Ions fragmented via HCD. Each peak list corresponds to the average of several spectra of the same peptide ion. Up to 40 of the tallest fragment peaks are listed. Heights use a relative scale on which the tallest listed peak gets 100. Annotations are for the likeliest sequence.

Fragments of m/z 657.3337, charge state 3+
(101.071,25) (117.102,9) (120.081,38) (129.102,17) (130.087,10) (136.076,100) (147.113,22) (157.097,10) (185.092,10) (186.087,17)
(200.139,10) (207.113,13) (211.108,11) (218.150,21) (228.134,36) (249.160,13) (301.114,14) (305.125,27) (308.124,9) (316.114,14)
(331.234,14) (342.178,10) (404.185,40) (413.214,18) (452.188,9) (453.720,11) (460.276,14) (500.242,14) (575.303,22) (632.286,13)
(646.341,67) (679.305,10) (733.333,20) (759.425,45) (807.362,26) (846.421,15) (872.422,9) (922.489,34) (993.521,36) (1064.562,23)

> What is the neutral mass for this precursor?
It comes to 1968.979 Da, via (m/z − 1.00728) × 3.

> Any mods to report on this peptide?
Yes. Modification entry: oxidation on Y6.

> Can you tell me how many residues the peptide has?
Its length is 18 residues.

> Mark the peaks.
y1: 147.113
y2: 218.150
y3: 331.234
y4: 460.276
y5: 575.303
y6: 646.341
y7: 759.425
y8: 922.489
y9: 993.521
y10: 1064.562
b2: 228.134
b3: 342.178
b4: 413.214
b5: 500.242
b6: 679.305
b7: 807.362
y1-H2O: 129.102
y1-NH3: 130.087
b2-NH3: 211.108
a2: 200.139
internal NA: 186.087
internal Y(+15.99)Q: 308.124
internal ADE: 316.114
Imm-Q: 101.071
Imm-Y: 136.076

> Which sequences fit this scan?
VQNASY(+15.99)QVAAYLADEIAK
Match probability: 0.99

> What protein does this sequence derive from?
Glutamate decarboxylase alpha (gadA, P69908), residues 342 to 359; the same sequence is also encoded elsewhere (other genes: 1).

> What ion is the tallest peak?
m/z 136.076 is identified as Imm-Y, representing the immonium ion of tyrosine.